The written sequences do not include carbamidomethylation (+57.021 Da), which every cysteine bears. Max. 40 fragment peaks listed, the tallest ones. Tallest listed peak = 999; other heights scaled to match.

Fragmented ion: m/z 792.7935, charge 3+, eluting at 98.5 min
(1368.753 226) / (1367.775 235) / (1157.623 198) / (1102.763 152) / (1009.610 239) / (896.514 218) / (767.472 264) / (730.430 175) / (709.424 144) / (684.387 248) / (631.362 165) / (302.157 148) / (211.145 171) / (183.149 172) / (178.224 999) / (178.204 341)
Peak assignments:
ion	m/z
y5	631.362
y6 +V	730.430
y10	1157.623
y12 +PI	1367.775
y12 2+	684.387
b6	767.472
b7 +E	896.514
b8 +L	1009.610
internal LP-CO	183.149
internal LP	211.145
First choice: IK(gg)VVNVELPIEANLVWQLGK
Est. probability: 90%
PTMs: a diglycine remnant of ubiquitin on K2
Chemical formula: C110H182N28O30
Calculated mass: 2375.3577 Da
Mass error: +0.4 ppm
Bonds covered: 6 of 19
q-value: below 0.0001
Source protein: Heat shock protein 105 kDa (HSPH1, Q92598)
Residues: 589-608
Organism: Homo sapiens

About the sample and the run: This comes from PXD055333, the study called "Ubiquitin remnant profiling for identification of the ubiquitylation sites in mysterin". Material from Homo sapiens was analysed. enzyme=trypsin. Fragmentation was carried out by HCD, with Orbitrap Fusion Lumos as the instrument.